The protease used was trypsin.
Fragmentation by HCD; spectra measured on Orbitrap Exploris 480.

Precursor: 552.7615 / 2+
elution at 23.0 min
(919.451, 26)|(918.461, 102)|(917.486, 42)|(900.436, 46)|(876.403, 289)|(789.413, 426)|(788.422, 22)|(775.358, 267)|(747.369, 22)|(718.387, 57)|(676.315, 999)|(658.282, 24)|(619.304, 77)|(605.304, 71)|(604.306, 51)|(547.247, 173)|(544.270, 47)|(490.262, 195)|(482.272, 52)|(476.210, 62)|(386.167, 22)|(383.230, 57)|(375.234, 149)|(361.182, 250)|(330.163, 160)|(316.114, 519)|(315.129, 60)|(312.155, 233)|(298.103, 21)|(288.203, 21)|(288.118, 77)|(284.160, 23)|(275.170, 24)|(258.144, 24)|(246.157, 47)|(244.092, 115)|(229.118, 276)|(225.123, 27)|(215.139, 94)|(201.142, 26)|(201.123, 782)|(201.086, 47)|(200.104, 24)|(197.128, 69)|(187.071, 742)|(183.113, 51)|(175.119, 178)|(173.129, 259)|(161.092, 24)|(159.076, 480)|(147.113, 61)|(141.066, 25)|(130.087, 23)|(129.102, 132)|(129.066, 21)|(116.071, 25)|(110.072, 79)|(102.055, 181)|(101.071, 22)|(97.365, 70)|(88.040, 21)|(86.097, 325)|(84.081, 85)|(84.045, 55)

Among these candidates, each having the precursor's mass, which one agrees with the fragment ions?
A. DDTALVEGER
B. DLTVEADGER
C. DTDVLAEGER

DLTVEADGER (B). Compare the matched b and y ions: 2 for A, 8 for B and 3 for C.

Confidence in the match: 0.99
Peaks accounted for: 84.045 is imm(E-H2O), 86.097 is imm(L/I), 88.040 is a1, 102.055 is imm(E), 175.119 is y1, 201.123 is a2, 229.118 is b2, 244.092 is int. ADG, 298.103 is int. EAD-H2O, 312.155 is b3-H2O, 316.114 is int. EAD, 330.163 is b3, 361.182 is y3, 476.210 is y4, 547.247 is y5, 658.282 is y6-H2O, 775.358 is y7, 876.403 is y8